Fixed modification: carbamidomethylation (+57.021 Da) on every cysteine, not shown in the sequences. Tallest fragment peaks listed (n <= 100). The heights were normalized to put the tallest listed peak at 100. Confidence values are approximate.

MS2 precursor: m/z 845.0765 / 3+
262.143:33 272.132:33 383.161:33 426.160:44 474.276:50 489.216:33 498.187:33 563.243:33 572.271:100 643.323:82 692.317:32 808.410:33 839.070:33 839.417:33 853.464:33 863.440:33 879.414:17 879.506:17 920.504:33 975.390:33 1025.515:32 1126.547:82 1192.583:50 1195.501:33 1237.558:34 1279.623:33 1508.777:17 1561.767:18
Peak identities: 262.14 -> y2 | 272.13 -> int VDG | 572.27 -> y4 | 643.32 -> y5 | 808.41 -> b7 | 839.07 -> p-H2O+++ | 839.42 -> p-NH3+++ | 853.46 -> y7 | 863.44 -> y16++ | 1025.52 -> y9 | 1126.55 -> y10 | 1192.58 -> b11 | 1237.56 -> y11-NH3 | 1279.62 -> b12 | 1508.78 -> b14
Ranking: {"YKGTTQEVDGLSQTDGPLAYFDK": 0.90}
Modifications: none
Theoretical neutral mass: 2532.2020 Da
Intensity explained: 62%
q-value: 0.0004
Order taken from the database: Y1-E7, V8-L11, D15-G16, P17-L18, Y20-F21, D22-K23

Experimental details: Proteins were proteolysed with trypsin.